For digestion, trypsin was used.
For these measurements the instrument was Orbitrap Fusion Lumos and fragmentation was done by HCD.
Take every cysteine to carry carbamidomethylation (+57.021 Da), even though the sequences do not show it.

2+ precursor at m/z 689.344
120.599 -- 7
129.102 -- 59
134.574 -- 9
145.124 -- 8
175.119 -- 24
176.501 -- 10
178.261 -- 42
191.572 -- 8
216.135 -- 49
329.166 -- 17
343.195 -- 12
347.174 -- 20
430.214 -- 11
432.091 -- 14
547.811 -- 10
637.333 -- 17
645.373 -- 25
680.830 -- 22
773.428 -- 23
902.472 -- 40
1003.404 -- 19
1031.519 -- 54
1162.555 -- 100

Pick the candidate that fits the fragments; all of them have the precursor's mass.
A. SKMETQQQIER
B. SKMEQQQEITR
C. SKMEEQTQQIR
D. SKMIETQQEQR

C
Counting the matched b and y ions gives 6 for A, 6 for B, 8 for C and 5 for D.

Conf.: firm, 99%
Ion assignments:
| m/z | ion |
|---|---|
| 175.119 | y1 |
| 216.135 | b2 |
| 329.166 | b3-H2O |
| 347.174 | b3 |
| 645.373 | y5 |
| 680.830 | parent-NH3++ |
| 773.428 | y6 |
| 902.472 | y7 |
| 1031.519 | y8 |
| 1162.555 | y9 |